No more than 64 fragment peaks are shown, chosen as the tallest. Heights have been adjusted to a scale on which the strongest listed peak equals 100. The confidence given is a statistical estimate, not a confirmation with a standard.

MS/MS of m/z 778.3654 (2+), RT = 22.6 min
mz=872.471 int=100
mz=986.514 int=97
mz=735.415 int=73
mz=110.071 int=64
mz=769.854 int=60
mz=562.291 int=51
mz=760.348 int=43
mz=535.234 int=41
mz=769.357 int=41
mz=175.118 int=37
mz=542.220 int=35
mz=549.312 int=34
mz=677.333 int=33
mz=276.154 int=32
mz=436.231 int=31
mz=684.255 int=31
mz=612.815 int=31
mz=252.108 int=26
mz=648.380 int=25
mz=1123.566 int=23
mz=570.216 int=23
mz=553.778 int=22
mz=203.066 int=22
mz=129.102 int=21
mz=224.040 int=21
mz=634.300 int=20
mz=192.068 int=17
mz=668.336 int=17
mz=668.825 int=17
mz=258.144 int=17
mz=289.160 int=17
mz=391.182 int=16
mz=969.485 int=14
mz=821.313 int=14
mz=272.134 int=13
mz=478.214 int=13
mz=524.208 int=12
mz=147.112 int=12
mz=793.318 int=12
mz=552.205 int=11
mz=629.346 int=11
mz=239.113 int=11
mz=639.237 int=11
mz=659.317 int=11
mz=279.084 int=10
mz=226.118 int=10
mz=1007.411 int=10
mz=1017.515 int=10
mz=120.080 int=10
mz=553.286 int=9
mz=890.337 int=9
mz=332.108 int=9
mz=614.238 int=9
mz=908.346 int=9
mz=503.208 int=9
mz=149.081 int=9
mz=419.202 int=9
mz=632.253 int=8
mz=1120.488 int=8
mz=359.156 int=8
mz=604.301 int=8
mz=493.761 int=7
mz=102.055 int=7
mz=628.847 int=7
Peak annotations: y1 +R at 175.118, y2 +N at 289.160, y3 +F at 436.231, y4 +L at 549.312, y5 +V at 648.380, y6 +S at 735.415, y7 +H at 872.471, y8 +N at 986.514, y8^2+ at 493.761, y9 +H at 1123.566, y9^2+ at 562.291, y10^2+ +T at 612.815, y11^2+ +E at 677.333, b2 +SD at 203.066, b3 +E at 332.108, b5 +TH at 570.216, b6 +N at 684.255, b7 +H at 821.313, b8 +S at 908.346, b9 +V at 1007.411, b10 +L at 1120.488, y2-NH3 at 272.134, y3-NH3 at 419.202, y8-NH3 at 969.485, y9-H2O^2+ at 553.286, y9-NH3^2+ at 553.778, y10-NH3^2+ at 604.301, y11-H2O^2+ at 668.336, y11-NH3^2+ at 668.825, b5-H2O at 552.205, b8-H2O at 890.337, a5 at 542.220, a7 at 793.318, p-H2O^2+ at 769.357, p-NH3^2+ at 769.854, int TH at 239.113, int HN at 252.108, imm E at 102.055, imm H at 110.071, imm F at 120.080
Putative peptide: SDETHNHSVLFNR [99%]
Explained intensity: 74%; Bonds covered: 11 of 12; Observed mass: 1554.716 Da

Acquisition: The proteins were cleaved with trypsin. Instrument = Q Exactive HF.